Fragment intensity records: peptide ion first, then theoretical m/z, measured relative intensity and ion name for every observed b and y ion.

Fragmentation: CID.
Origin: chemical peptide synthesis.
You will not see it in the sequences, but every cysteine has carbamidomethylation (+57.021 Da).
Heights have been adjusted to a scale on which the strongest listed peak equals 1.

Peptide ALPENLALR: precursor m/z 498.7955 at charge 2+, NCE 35
<pre>
175.119 : 0.006 <y1>
185.128 : 0.021 <b2>
282.181 : 0.001 <b3>
288.203 : 0.009 <y2>
359.240 : 0.010 <y3>
406.735 : 1.000 <y7 2+>
411.224 : 0.003 <b4>
463.277 : 0.004 <y8 2+>
472.324 : 0.003 <y4>
525.267 : 0.002 <b5>
586.367 : 0.005 <y5>
638.351 : 0.008 <b6>
709.388 : 0.008 <b7>
715.410 : 0.004 <y6>
812.462 : 0.122 <y7>
822.472 : 0.007 <b8>
925.547 : 0.001 <y8>
</pre>

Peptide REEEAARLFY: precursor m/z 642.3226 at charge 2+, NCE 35
<pre>
182.081 : 0.032 <y1>
286.151 : 0.169 <b2>
308.140 : 0.011 <b5 2+>
329.150 : 0.236 <y2>
335.190 : 0.011 <y5 2+>
343.659 : 0.049 <b6 2+>
415.194 : 0.366 <b3>
421.709 : 1.000 <b7 2+>
435.229 : 0.011 <y7 2+>
442.234 : 0.037 <y3>
478.251 : 0.262 <b8 2+>
544.236 : 0.714 <b4>
551.786 : 0.916 <b9 2+>
564.272 : 0.022 <y9 2+>
598.335 : 0.211 <y4>
615.273 : 0.280 <b5>
669.372 : 0.120 <y5>
686.310 : 0.307 <b6>
740.409 : 0.715 <y6>
842.411 : 0.024 <b7>
869.452 : 0.531 <y7>
955.496 : 0.019 <b8>
998.494 : 0.303 <y8>
1102.564 : 0.051 <b9>
1127.537 : 0.307 <y9>
</pre>

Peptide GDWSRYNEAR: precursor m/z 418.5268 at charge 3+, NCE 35
<pre>
173.056 : 0.171 <b2>
175.119 : 0.028 <y1>
188.103 : 0.004 <y3 2+>
245.124 : 0.016 <y4 2+>
246.156 : 0.084 <y2>
301.638 : 0.036 <b5 2+>
326.656 : 0.038 <y5 2+>
359.135 : 0.063 <b3>
375.199 : 0.127 <y3>
383.169 : 0.092 <b6 2+>
404.707 : 0.200 <y6 2+>
440.191 : 0.046 <b7 2+>
446.167 : 0.067 <b4>
448.223 : 0.539 <y7 2+>
489.242 : 0.082 <y4>
504.712 : 0.039 <b8 2+>
541.262 : 1.000 <y8 2+>
598.776 : 0.013 <y9 2+>
602.268 : 0.024 <b5>
652.305 : 0.041 <y5>
765.331 : 0.007 <b6>
808.406 : 0.001 <y6>
879.374 : 0.001 <b7>
1008.417 : 0.001 <b8>
</pre>

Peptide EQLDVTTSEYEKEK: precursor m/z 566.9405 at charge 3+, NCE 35
<pre>
258.108 : 0.018 <b2>
267.150 : 0.001 <y4 2+>
276.155 : 0.014 <y2>
371.193 : 0.003 <b3>
404.250 : 0.018 <y3>
413.203 : 0.011 <y6 2+>
456.719 : 0.023 <y7 2+>
486.219 : 0.147 <b4>
507.243 : 0.114 <y8 2+>
533.293 : 0.010 <y4>
557.767 : 0.216 <y9 2+>
585.288 : 0.020 <b5>
607.301 : 0.350 <y10 2+>
664.814 : 1.000 <y11 2+>
686.336 : 0.009 <b6>
696.356 : 0.013 <y5>
712.333 : 0.075 <b12 2+>
721.357 : 0.834 <y12 2+>
776.854 : 0.062 <b13 2+>
785.386 : 0.024 <y13 2+>
787.383 : 0.004 <b7>
825.399 : 0.004 <y6>
874.415 : 0.002 <b8>
912.431 : 0.012 <y7>
1003.458 : 0.013 <b9>
1013.479 : 0.002 <y8>
1114.526 : 0.001 <y9>
1166.521 : 0.001 <b10>
1295.564 : 0.001 <b11>
</pre>

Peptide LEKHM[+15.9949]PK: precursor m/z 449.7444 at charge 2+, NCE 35
<pre>
147.113 : 0.004 <y1>
243.134 : 0.241 <b2>
244.166 : 0.049 <y2>
264.634 : 0.001 <y4 2+>
328.165 : 0.002 <b5 2+>
371.229 : 0.009 <b3>
376.692 : 0.001 <b6 2+>
391.201 : 0.001 <y3>
393.202 : 0.002 <y6 2+>
508.288 : 0.001 <b4>
528.260 : 0.001 <y4>
656.355 : 1.000 <y5>
752.376 : 0.003 <b6>
785.397 : 0.001 <y6>
</pre>

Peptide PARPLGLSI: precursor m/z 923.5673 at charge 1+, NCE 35
<pre>
325.198 : 0.767 <b3>
332.218 : 0.011 <y3>
389.239 : 0.035 <y4>
422.251 : 0.034 <b4>
502.324 : 0.020 <y5>
535.335 : 0.122 <b5>
592.357 : 0.183 <b6>
599.376 : 0.937 <y6>
705.441 : 0.417 <b7>
755.477 : 0.323 <y7>
792.473 : 1.000 <b8>
826.515 : 0.162 <y8>
</pre>

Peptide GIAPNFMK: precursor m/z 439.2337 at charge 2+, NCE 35
<pre>
147.113 : 0.032 <y1>
171.113 : 0.299 <b2>
242.150 : 0.252 <b3>
270.136 : 0.002 <y4 2+>
278.153 : 0.014 <y2>
318.662 : 0.046 <y5 2+>
339.203 : 0.012 <b4>
354.181 : 0.507 <y6 2+>
410.723 : 0.105 <y7 2+>
425.222 : 0.010 <y3>
453.246 : 0.005 <b5>
539.265 : 0.013 <y4>
600.314 : 0.036 <b6>
636.317 : 0.730 <y5>
707.354 : 1.000 <y6>
731.354 : 0.053 <b7>
820.439 : 0.002 <y7>
</pre>

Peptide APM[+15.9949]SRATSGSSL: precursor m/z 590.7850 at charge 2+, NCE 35
<pre>
169.097 : 0.008 <b2>
219.134 : 0.203 <y2>
306.166 : 0.042 <y3>
316.133 : 0.016 <b3>
363.187 : 0.033 <y4>
366.179 : 0.015 <b7 2+>
403.165 : 0.043 <b4>
409.695 : 0.021 <b8 2+>
433.222 : 0.018 <y9 2+>
438.206 : 0.059 <b9 2+>
450.219 : 0.248 <y5>
481.722 : 0.175 <b10 2+>
525.238 : 0.420 <b11 2+>
551.267 : 0.136 <y6>
555.266 : 0.831 <y11 2+>
559.266 : 1.000 <b5>
622.304 : 0.078 <y7>
630.303 : 0.171 <b6>
731.350 : 0.460 <b7>
778.405 : 0.051 <y8>
818.383 : 0.282 <b8>
865.437 : 0.163 <y9>
875.404 : 0.181 <b9>
962.436 : 0.375 <b10>
1012.473 : 0.140 <y10>
1049.468 : 0.050 <b11>
1109.526 : 0.003 <y11>
</pre>

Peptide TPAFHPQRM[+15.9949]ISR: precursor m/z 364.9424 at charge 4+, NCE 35
<pre>
175.119 : 0.005 <y1>
188.121 : 0.001 <y3 2+>
199.108 : 0.018 <b2>
262.151 : 0.002 <y2>
269.482 : 0.003 <y6 3+>
270.145 : 0.005 <b3>
277.640 : 0.028 <b5 2+>
301.832 : 0.235 <y7 3+>
312.500 : 0.004 <b8 3+>
326.166 : 0.008 <b6 2+>
339.689 : 0.617 <y5 2+>
347.519 : 0.042 <y8 3+>
375.235 : 0.006 <y3>
390.195 : 0.002 <b7 2+>
396.542 : 0.048 <y9 3+>
399.206 : 0.033 <b10 3+>
403.719 : 0.009 <y6 2+>
417.213 : 0.007 <b4>
420.221 : 0.359 <y10 3+>
452.572 : 1.000 <y11 3+>
468.246 : 0.008 <b8 2+>
520.775 : 0.020 <y8 2+>
522.270 : 0.005 <y4>
541.764 : 0.001 <b9 2+>
554.272 : 0.017 <b5>
594.309 : 0.024 <y9 2+>
598.306 : 0.004 <b10 2+>
629.827 : 0.010 <y10 2+>
641.822 : 0.001 <b11 2+>
678.354 : 0.001 <y11 2+>
678.372 : 0.001 <y5>
903.483 : 0.001 <y7>
</pre>

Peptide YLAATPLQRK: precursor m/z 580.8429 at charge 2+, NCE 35
<pre>
277.155 : 0.226 <b2>
303.214 : 0.053 <y2>
321.208 : 0.079 <y5 2+>
348.192 : 0.188 <b3>
371.732 : 0.050 <y6 2+>
407.251 : 0.084 <y7 2+>
419.229 : 0.046 <b4>
431.272 : 0.095 <y3>
442.769 : 0.606 <y8 2+>
499.311 : 0.152 <y9 2+>
507.790 : 0.012 <b9 2+>
520.277 : 0.101 <b5>
544.357 : 0.031 <y4>
617.329 : 0.008 <b6>
641.409 : 1.000 <y5>
730.413 : 0.007 <b7>
742.457 : 0.436 <y6>
813.494 : 0.267 <y7>
858.472 : 0.015 <b8>
884.531 : 0.512 <y8>
997.615 : 0.008 <y9>
1014.573 : 0.036 <b9>
</pre>

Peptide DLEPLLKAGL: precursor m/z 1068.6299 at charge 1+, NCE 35
<pre>
358.161 : 0.015 <b3>
388.255 : 0.123 <y4>
455.214 : 0.021 <b4>
501.340 : 0.089 <y5>
568.298 : 0.126 <b5>
614.424 : 0.024 <y6>
681.382 : 0.515 <b6>
711.476 : 0.658 <y7>
809.477 : 0.053 <b7>
840.519 : 0.049 <y8>
880.514 : 1.000 <b8>
937.535 : 0.414 <b9>
953.603 : 0.189 <y9>
</pre>

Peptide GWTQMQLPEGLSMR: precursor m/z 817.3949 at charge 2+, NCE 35
<pre>
244.108 : 0.009 <b2>
306.159 : 0.013 <y2>
345.156 : 0.014 <b3>
393.191 : 0.105 <y3>
395.200 : 0.011 <y7 2+>
473.214 : 0.010 <b4>
506.276 : 0.018 <y4>
563.297 : 0.120 <y5>
581.291 : 0.020 <y10 2+>
604.255 : 0.060 <b5>
645.321 : 0.032 <y11 2+>
692.340 : 0.027 <y6>
695.844 : 0.158 <y12 2+>
732.313 : 0.083 <b6>
788.884 : 0.064 <y13 2+>
789.392 : 1.000 <y7>
845.397 : 0.321 <b7>
902.476 : 0.294 <y8>
942.450 : 0.024 <b8>
1030.535 : 0.189 <y9>
1071.493 : 0.039 <b9>
1128.514 : 0.012 <b10>
1161.575 : 0.105 <y10>
1241.598 : 0.098 <b11>
1289.634 : 0.028 <y11>
1328.630 : 0.015 <b12>
1390.682 : 0.018 <y12>
1459.671 : 0.124 <b13>
</pre>

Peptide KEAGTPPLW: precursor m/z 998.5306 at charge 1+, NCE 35
<pre>
318.181 : 0.012 <y2>
329.182 : 0.002 <b3>
386.203 : 0.006 <b4>
415.234 : 0.045 <y3>
487.251 : 0.045 <b5>
512.287 : 1.000 <y4>
584.304 : 0.016 <b6>
613.334 : 0.025 <y5>
670.356 : 0.009 <y6>
681.357 : 0.005 <b7>
741.393 : 0.027 <y7>
794.441 : 0.225 <b8>
870.436 : 0.019 <y8>
</pre>

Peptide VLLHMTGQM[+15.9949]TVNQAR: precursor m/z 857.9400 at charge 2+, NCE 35
<pre>
246.156 : 0.022 <y2>
326.244 : 0.050 <b3>
374.215 : 0.046 <y3>
418.208 : 0.018 <y7 2+>
463.303 : 0.210 <b4>
482.237 : 0.040 <y8 2+>
488.258 : 0.243 <y4>
514.257 : 0.044 <b9 2+>
561.272 : 0.033 <y10 2+>
564.781 : 0.067 <b10 2+>
587.326 : 0.085 <y5>
594.343 : 0.318 <b5>
614.315 : 0.111 <b11 2+>
671.336 : 0.116 <b12 2+>
688.374 : 0.147 <y6>
695.322 : 1.000 <y12 2+>
695.391 : 1.000 <b6>
751.864 : 0.302 <y13 2+>
752.412 : 0.224 <b7>
808.406 : 0.124 <y14 2+>
835.409 : 0.443 <y7>
880.471 : 0.101 <b8>
963.468 : 0.105 <y8>
1020.489 : 0.385 <y9>
1027.506 : 0.064 <b9>
1121.537 : 0.666 <y10>
1128.554 : 0.048 <b10>
1227.622 : 0.158 <b11>
1252.577 : 0.462 <y11>
1341.665 : 0.036 <b12>
1389.636 : 0.073 <y12>
1469.724 : 0.049 <b13>
1502.720 : 0.025 <y13>
1540.761 : 0.052 <b14>
1615.804 : 0.003 <y14>
</pre>